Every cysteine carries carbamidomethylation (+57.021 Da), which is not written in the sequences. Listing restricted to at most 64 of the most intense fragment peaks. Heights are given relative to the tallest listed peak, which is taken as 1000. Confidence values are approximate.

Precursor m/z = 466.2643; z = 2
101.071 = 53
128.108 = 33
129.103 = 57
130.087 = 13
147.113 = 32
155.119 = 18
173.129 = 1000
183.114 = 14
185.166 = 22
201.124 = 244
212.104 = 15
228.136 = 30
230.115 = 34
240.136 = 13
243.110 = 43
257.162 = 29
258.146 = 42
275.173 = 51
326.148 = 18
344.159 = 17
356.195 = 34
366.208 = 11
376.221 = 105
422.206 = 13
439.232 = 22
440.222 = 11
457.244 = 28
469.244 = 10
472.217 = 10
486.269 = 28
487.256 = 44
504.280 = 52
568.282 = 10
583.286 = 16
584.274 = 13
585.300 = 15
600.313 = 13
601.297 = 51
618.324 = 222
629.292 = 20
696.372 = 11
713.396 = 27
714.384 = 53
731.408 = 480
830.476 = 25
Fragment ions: 147.11 (y1), 275.17 (y2), 376.22 (y3), 504.28 (y4), 618.32 (y5), 731.41 (y6), 366.21 (y6^2), 830.48 (y7), 201.12 (b2), 129.10 (y1-H2O), 130.09 (y1-NH3), 257.16 (y2-H2O), 258.15 (y2-NH3), 486.27 (y4-H2O), 487.26 (y4-NH3), 600.31 (y5-H2O), 601.30 (y5-NH3), 713.40 (y6-H2O), 714.38 (y6-NH3), 183.11 (b2-H2O), 173.13 (a2), 212.10 (int QT-H2O), 228.14 (int IN), 230.12 (int QT), 243.11 (int NQ), 326.15 (int NQT-H2O), 344.16 (int NQT), 356.20 (int INQ), 457.24 (int INQT), 472.22 (int NQTQ), 101.07 (imm. Q)
Leading candidate: TVINQTQK
How sure: 99%
Modifications: none; Elemental formula: C39H70N12O14; Theoretical neutral mass: 930.5134 Da; Mass error: +0.6 ppm; Share of listed intensity explained: 93%; Bonds covered: 7 of 7; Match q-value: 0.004; Protein: Large ribosomal subunit protein uL29 (RPL35, P42766); Residues: 59-66; Order taken from the database: none

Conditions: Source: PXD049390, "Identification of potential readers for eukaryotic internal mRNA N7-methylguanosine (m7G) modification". The material is from Homo sapiens. Conditions of this sample: strain: HepG2; material: cell lysate; extract: biotinylated RNA probe streptavidin pull-down; fraction: gel band 09. Cleavage enzyme: trypsin. Which instrument? Orbitrap Fusion Lumos.